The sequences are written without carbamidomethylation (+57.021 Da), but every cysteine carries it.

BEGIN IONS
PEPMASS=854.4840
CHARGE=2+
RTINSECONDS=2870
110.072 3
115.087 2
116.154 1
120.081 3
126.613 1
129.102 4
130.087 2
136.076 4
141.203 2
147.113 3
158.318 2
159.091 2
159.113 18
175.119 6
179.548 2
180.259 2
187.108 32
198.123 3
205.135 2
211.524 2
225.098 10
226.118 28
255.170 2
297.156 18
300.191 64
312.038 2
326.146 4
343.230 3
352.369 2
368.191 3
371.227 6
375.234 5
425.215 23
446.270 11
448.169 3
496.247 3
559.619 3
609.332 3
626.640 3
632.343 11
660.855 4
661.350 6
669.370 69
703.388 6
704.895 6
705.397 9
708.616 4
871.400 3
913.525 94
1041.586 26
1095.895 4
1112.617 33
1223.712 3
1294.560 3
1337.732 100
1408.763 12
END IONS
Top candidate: SVLAPQAQPIAWASLR - 0.99
Modifications: none | Elemental formula: C78H126N22O21 | Calculated monoisotopic mass: 1706.9468 Da | Precursor error: +3.9 ppm | Protein's organism: Homo sapiens | Measured neutral mass: 1706.953 Da | Order not shown by the fragments: S1-V2, P5-Q6, P9-I10, S14-L15
Annotation:
y(12)	1337.73
y(8)	913.53
y(12)(2+)	669.37
b(3)	300.19
y(10)	1112.62
b(2)	187.11
internal PQ	226.12
y(9)	1041.59
internal PQAQ	425.22
internal APQ	297.16
a(2)	159.11
y(13)	1408.76
y(4)	446.27
y(5)	632.34
y(13)(2+) M+1	705.40
b(4)	371.23
y(13)(2+)	704.90
y(6)	703.39
y(12)-NH3(2+) M+1	661.35
y(1)	175.12
y(3)	375.23
y(12)-NH3(2+)	660.86
internal PQ-CO	198.12
internal APQA	368.19
imm(W)	159.09

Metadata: The biological material was derived from Homo sapiens. Fragmentation: HCD.